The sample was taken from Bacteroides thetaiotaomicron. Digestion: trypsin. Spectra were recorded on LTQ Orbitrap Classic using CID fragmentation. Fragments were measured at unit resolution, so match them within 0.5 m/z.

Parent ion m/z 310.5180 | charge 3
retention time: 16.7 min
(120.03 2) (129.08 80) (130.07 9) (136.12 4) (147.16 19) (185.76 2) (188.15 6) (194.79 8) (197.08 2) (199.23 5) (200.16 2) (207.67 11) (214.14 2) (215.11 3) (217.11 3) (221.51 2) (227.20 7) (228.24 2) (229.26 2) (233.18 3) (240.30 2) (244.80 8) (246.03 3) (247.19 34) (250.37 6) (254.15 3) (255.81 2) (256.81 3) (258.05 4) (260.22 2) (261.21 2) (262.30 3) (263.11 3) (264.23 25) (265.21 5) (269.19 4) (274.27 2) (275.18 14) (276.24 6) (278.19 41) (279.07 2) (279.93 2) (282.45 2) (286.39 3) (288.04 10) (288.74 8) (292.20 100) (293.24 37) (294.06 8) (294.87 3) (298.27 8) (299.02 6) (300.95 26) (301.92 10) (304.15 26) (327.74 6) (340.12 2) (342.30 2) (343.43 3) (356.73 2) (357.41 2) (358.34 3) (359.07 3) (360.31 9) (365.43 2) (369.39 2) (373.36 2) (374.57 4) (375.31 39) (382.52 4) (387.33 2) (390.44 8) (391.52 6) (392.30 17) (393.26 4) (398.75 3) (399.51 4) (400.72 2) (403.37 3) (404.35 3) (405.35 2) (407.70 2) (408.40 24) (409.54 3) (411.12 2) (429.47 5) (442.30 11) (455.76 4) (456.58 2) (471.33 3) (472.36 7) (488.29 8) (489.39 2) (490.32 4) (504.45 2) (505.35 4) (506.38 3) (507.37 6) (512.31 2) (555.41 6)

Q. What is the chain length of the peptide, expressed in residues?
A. 8 residues in total.

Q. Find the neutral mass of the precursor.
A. 928.532 Da, where the mass equals 3 times (m/z − 1.00728).

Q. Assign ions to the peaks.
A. y1-H2O 129.08; y1 147.16; b2 214.14; y4^2 244.80; b5^2 278.19; y3 375.31; b7^2 392.30; b4 442.30; y4 488.29; y4 13C 489.39; b5 555.41

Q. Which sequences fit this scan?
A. GREVLVEK
ID confidence: strong, 85%
Alternatives: LAEKINNK [very weak, 10%]
Another sequence also explains some of the peaks.

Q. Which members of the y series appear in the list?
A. y1, y3 and y4.

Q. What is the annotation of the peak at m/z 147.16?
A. Peak at m/z 147.16, assigned y1: the last residue (K), charge 1+.

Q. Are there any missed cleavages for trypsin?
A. It contains 1, located after R2.

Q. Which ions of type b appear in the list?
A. b2, b4, b5 and b7.